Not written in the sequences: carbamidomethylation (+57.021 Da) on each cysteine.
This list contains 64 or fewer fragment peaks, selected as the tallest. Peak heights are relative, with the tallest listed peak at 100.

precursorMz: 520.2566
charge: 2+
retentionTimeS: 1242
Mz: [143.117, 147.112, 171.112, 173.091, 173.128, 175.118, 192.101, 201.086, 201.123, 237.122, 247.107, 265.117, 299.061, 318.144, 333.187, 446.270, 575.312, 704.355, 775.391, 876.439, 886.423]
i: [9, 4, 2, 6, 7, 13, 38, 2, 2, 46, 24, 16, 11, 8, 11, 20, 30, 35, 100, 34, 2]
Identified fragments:
y(7)	775.391
a(2)	237.122
y(6)	704.355
y(8)	876.439
y(5)	575.312
b(2)-H2O	247.107
y(4)	446.270
b(2)	265.117
y(1)	175.118
y(3)	333.187
b(3)-H2O	318.144
internal-IS-CO	173.128
internal-TA	173.091
internal-IS	201.123
internal-AQ[Deamidated]	201.086
Candidate sequences:
1. YTAQ[Deamidated]EISAR	very high
Modified residues: deamidation on Q4 | Formula: C44H70N12O17 | Monoisotopic mass: 1038.4982 Da | Intensity explained: 84% | Cleavages seen: 7 of 8 | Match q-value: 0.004 | Observed mass: 1038.499 Da | Residues whose order the peaks leave open: S7-A8

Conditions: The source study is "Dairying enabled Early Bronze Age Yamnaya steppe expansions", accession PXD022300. Ancient dental calculus from individuals of the western Eurasian steppe, from the Eneolithic to the Late Bronze Age, was analysed by shotgun palaeoproteomics. The aim was to detect dietary milk proteins and their animal source, and to test whether dairying began at the start of the Early Bronze Age. Each run is one individual's calculus extract. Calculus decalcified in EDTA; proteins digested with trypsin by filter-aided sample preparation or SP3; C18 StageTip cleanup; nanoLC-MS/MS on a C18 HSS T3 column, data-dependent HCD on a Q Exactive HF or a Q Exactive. The sample: organism: Homo sapiens; material: dental calculus (ancient). The proteins were cleaved with trypsin. Spectrometer: Q Exactive HF.